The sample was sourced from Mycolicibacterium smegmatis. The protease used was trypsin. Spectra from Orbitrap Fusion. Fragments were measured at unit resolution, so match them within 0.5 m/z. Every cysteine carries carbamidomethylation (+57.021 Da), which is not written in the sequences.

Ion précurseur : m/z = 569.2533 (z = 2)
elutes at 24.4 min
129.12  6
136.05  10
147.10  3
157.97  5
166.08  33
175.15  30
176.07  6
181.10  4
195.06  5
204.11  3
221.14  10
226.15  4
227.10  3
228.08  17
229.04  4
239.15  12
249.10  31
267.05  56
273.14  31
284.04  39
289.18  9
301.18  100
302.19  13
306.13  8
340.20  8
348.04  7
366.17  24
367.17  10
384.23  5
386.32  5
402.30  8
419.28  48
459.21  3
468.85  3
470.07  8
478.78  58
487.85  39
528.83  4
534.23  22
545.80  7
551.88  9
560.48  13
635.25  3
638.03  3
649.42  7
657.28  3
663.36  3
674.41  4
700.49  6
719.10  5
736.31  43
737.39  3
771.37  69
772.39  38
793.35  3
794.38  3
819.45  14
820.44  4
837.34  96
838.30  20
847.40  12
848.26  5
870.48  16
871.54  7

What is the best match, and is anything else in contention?
YHTSDDIMR
Est. probability: 99%

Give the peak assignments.
y1 175.15, a2 273.14, y2-NH3 289.18, b2 301.18, y2 306.13, b3-H2O 384.23, b3 or y3-NH3 402.30, y3 419.28, y8++ 487.85, y4 534.23, prec-H2O++ 560.48, y5 649.42, y6 736.31, y6 13C 737.39, y7-H2O 819.45, y7 837.34, y7 13C 838.30

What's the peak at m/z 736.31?
The peak at m/z 736.31 is the ion y6, which here means the last 6 residues (SDDIMR), charge 1+.

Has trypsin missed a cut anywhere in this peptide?
No site was missed.

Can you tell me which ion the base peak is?
m/z 301.18 is due to b2, that is, the first 2 residues (YH), charge 1+.